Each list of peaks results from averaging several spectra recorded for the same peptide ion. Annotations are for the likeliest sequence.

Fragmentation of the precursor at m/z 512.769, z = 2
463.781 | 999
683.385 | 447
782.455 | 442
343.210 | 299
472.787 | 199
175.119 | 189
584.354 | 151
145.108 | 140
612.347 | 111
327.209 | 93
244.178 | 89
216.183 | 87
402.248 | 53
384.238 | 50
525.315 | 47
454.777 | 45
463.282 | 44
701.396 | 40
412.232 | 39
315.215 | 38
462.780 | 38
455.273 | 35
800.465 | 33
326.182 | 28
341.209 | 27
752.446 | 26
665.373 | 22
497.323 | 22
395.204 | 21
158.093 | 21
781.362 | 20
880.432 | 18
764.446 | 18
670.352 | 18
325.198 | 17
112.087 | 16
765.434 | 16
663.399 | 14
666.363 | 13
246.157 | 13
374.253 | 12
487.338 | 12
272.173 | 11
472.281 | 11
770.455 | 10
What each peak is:
175.12 y1
246.16 y2
343.21 y3
781.36 y7
244.18 b1
315.22 b2
402.25 b3
158.09 y1-NH3
325.20 y3-H2O
326.18 y3-NH3
412.23 y4-H3PO4
525.32 y5-H3PO4
612.35 y6-H3PO4
683.39 y7-H3PO4
384.24 b3-H2O
497.32 b4-H2O
584.35 b5-H3PO4
752.45 b7-H3PO4
216.18 a1
374.25 a3
463.78 precursor-H3PO4²⁺
112.09 R-NH3 immonium
145.11 intact tag
Best hit: (+144.10)-VASLS(+79.97)PAR (0.99)
Modified residues: an iTRAQ 4-plex tag on the N-terminus and phosphorylation on S5
Elemental formula: C38[13C]3H74N12[15N]O15P
Bond coverage: 6 of 7
Source protein: Synaptopodin (Synpo, Q8CC35)
Stretches of unproven order: L4-S5

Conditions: The sample was obtained from Mus musculus. Method used for fragmentation: HCD.